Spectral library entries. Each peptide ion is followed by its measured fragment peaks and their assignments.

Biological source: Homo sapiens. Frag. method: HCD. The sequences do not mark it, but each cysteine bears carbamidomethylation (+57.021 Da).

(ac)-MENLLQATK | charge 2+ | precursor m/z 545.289
120.082[225]
129.103[240] (y1-H2O)
130.088[179] (y1-NH3)
131.082[91]
136.077[160]
146.065[903] (a1)
147.114[485] (y1)
159.078[104]
159.093[100]
174.060[726] (b1)
183.150[79]
197.131[43]
198.089[45]
199.073[83]
199.182[103] (internal LL-CO)
200.141[128] (internal NL-CO)
216.100[85] (internal EN-CO)
226.084[327] (internal EN-H2O)
227.177[47] (internal LL)
228.136[132] (internal NL)
230.151[86] (y2-H2O)
242.152[139] (internal LQ)
244.095[513] (internal EN)
248.163[361] (y2)
294.147[112]
303.103[296] (b2)
305.184[108]
311.174[133]
313.190[85] (internal LQA)
319.200[787] (y3)
339.168[209] (internal ENL-H2O)
341.221[44] (internal NLL)
356.147[78]
357.179[145] (internal ENL)
372.125[91]
389.153[94] (a3)
407.231[216]
417.147[567] (b3)
425.242[93]
429.249[239] (y4-H2O)
430.233[422] (y4-NH3)
447.260[677] (y4)
452.254[113]
525.302[80]
530.233[309] (b4)
533.297[122]
560.260[43]
560.345[999] (y5)
584.380[110]
588.286[45]
622.333[46]
633.302[78]
646.384[89]
673.430[439] (y6)
679.355[75]
703.319[87]
770.451[163] (y7-NH3)
787.475[560] (y7)
816.401[107]
882.471[91]
898.507[188] (y8-H2O)
899.497[349] (y8-NH3)
916.516[460] (y8)
927.483[88]
Posterior probability: 0.99

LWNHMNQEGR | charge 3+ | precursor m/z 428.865
110.071[401] (imm H)
113.071[62]
113.107[91]
130.065[113]
131.081[121]
132.080[170]
141.101[688]
158.092[121] (y1-NH3)
159.076[80]
159.091[378] (imm W)
170.059[133]
175.118[165] (y1)
187.085[259]
193.107[122]
207.087[93]
214.096[76]
215.113[99] (y2-NH3)
217.070[64]
218.054[62]
224.113[87] (internal NH-CO)
227.153[66]
229.117[64]
232.139[801] (y2)
235.081[578]
252.107[477] (internal NH)
258.144[104]
269.105[139] (internal HM)
272.173[350] (a2)
276.154[84]
284.100[214]
300.169[86] (b2)
343.170[95] (y3-H2O)
361.180[265] (y3)
365.136[70]
383.147[125] (internal NHM)
420.175[95]
421.161[166]
436.193[517] (y7²⁺)
438.186[157] (internal WNH)
441.187[105]
454.197[63] (b7-NH3²⁺)
467.181[164]
467.683[175]
471.228[88] (y4-H2O)
472.213[107] (y4-NH3)
472.273[623]
475.697[65]
476.190[193]
484.700[203] (y8-NH3²⁺)
489.237[201] (y4)
493.215[183] (y8²⁺)
552.205[76]
568.247[101]
568.736[94]
569.227[283] (internal WNHM)
577.741[245] (y9-NH3²⁺)
578.241[253] (y9-NH3²⁺+i)
586.254[352] (y9²⁺)
587.300[130]
603.281[880] (y5)
700.385[190]
717.297[189] (y6-NH3)
734.320[999] (y6)
871.381[254] (y7)
Posterior probability: 0.99

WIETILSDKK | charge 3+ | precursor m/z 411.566
120.081[95]
129.102[515] (y1-H2O)
129.595[77] (y2-NH3²⁺)
130.065[81]
130.087[72] (y1-NH3)
132.081[256]
138.108[49] (y2²⁺)
147.113[127] (y1)
159.092[515] (imm W)
170.060[352]
185.092[49]
187.087[73]
187.144[91] (internal TI-CO)
200.144[72]
213.087[87] (internal ET-H2O)
215.139[155] (internal TI)
226.119[101]
227.154[62]
231.098[52] (internal ET)
239.137[60] (y4²⁺)
243.134[104] (internal IE)
244.129[119] (internal DK)
255.149[279]
256.629[47]
257.198[79] (y2-H2O)
272.176[486] (a2)
275.208[566] (y2)
283.144[197]
290.661[39]
294.181[49]
295.679[143] (y5²⁺)
300.171[210] (b2)
313.151[73] (internal SDK-H2O)
316.151[39] (internal LSD)
326.171[136] (internal IET-H2O)
331.161[90] (internal SDK)
344.182[82] (internal IET)
384.190[40]
390.235[128] (y3)
405.892[83] (p-NH3³⁺)
429.213[79] (b3)
439.256[50]
442.259[39]
444.246[59] (internal LSDK)
458.261[165] (y8-H2O²⁺)
459.258[98] (y4-H2O)
477.268[999] (y4)
485.240[67]
495.224[274]
512.251[187] (b4-H2O)
513.236[271]
523.809[56] (y9²⁺)
530.262[128] (b4)
572.341[109] (y5-H2O)
580.314[97]
590.352[789] (y5)
598.326[42]
608.309[126]
625.334[55] (b5-H2O)
626.325[65]
650.407[43]
703.435[127] (y6)
804.483[189] (y7)
933.526[69] (y8)
Posterior probability: 0.99